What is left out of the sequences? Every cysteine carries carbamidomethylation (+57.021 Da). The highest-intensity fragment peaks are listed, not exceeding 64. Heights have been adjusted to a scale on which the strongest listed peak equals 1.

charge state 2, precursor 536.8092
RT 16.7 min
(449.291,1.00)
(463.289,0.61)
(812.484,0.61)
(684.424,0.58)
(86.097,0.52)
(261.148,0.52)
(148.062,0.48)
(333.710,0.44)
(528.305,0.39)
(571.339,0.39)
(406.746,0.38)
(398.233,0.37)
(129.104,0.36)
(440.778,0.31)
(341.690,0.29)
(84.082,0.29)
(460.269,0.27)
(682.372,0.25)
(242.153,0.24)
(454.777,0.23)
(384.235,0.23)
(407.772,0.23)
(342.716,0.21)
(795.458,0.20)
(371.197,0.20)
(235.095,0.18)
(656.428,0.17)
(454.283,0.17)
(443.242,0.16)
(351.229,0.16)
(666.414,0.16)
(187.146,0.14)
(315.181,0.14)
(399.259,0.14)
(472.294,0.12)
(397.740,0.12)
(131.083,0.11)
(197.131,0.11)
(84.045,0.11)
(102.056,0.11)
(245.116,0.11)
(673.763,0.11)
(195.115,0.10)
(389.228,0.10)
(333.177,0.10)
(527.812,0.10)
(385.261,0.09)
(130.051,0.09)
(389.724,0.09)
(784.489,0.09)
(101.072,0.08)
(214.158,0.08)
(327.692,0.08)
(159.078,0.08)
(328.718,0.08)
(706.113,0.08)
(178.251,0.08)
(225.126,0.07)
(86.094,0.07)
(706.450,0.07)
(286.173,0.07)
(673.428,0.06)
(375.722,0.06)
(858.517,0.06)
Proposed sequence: SARQKLQLE, 99%
Molecular formula: C45H81N15O15 | Calculated mass: 1071.6037 Da | Share of listed intensity explained: 62% | Bonds covered: 7 of 8 | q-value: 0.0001 | Taxon: Homo sapiens | Order taken from the database: S1-A2
Peak identities: 148.062 (y1) | 261.148 (y2) | 159.078 (b2) | 315.181 (b3) | 443.242 (b4) | 571.339 (b5) | 286.173 (b5^2) | 684.424 (b6) | 342.716 (b6^2) | 812.484 (b7) | 406.746 (b7^2) | 463.289 (b8^2) | 130.051 (y1-18) | 371.197 (y3-18) | 666.414 (b6-18) | 333.710 (b6-18^2) | 795.458 (b7-17) | 397.740 (b7-18^2) | 398.233 (b7-17^2) | 454.283 (b8-18^2) | 454.777 (b8-17^2) | 131.083 (a2) | 656.428 (a6) | 784.489 (a7) | 527.812 (prec-18^2) | 528.305 (prec-17^2) | 214.158 (int LQ-28) | 242.153 (int LQ) | 84.045 (imm(E-18)) | 84.082 (imm(K-17)) | 86.097 (imm(L/I)) | 101.072 (imm(Q)) | 102.056 (imm(E))

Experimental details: The biological material was derived from Homo sapiens. Sample conditions: material: cell lysate affinity pull-down; extract: anti-HA pull-down. Cleaved with Glu-C. The instrument was Orbitrap Fusion Lumos, and the fragmentation method was HCD.